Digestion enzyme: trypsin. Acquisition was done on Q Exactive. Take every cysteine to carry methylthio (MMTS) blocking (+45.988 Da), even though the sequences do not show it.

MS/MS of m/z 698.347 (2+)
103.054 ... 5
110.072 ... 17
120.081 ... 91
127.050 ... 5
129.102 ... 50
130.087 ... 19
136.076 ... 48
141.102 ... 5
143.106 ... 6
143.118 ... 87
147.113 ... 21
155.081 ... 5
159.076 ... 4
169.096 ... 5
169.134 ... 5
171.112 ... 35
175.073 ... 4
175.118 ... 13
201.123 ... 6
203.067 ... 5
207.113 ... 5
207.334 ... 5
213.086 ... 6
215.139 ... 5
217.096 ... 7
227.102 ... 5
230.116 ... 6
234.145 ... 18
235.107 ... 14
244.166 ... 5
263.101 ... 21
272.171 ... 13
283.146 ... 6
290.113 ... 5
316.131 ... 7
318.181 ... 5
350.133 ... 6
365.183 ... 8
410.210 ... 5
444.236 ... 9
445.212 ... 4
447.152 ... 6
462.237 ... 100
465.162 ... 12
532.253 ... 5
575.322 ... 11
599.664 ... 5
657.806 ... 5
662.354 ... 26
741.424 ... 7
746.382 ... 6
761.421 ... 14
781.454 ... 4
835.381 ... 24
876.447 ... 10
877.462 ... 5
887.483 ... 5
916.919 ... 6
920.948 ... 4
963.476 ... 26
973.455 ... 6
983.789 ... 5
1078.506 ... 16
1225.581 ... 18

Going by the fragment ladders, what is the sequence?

Converting the precursor at m/z 698.347 (2+) to neutral mass gives 1394.679 Da.

Reading from the C-terminal end, the y series starts at water plus a proton (19.018):
y1 147.113: +128.095 = K
y2 234.145: +87.032 = S
y3 365.183: +131.038 = M
y4 462.237: +97.054 = P
y5 575.322: +113.085 = L/I
y6 662.354: +87.032 = S
y7 761.421: +99.067 = V
y8 876.447: +115.026 = D
y9 963.476: +87.029 = S
y10 1078.506: +115.030 = D
y11 1225.581: +147.075 = F
Last y -> MH+ (whole peptide): 170.11 = a gap (could be A + V, or G + L/I, in either order)

b series, N-terminal residue first, counted from a proton (1.007):
b2 171.112: +170.105 = a gap (could be A + V, or G + L/I, in either order)
b3 318.181: +147.069 = F

Partial sequence: (170.105 Da)FDSDVSLPMSK. Mass does not tell L from I, so L stands for either.

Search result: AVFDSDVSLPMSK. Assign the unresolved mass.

AV accounts for the 170.105 gap (calc. 170.106).
Peptide mass: 1394.675 Da (calculated).

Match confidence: 99%
Peak annotations: 147.113 -> y1 +K, 234.145 -> y2 +S, 365.183 -> y3 +M, 462.237 -> y4 +P, 575.322 -> y5 +L, 662.354 -> y6 +S, 761.421 -> y7 +V, 876.447 -> y8 +D, 963.476 -> y9 +S, 1078.506 -> y10 +D, 1225.581 -> y11 +F, 171.112 -> b2 +AV, 318.181 -> b3 +F, 129.102 -> y1-H2O, 130.087 -> y1-NH3, 445.212 -> y4-NH3, 143.118 -> a2, 175.073 -> int. DS-CO, 201.123 -> int. SL, 203.067 -> int. DS, 235.107 -> int. FD-CO, 263.101 -> int. FD, 316.131 -> int. PMS, 350.133 -> int. FDS, 465.162 -> int. FDSD, 120.081 -> imm F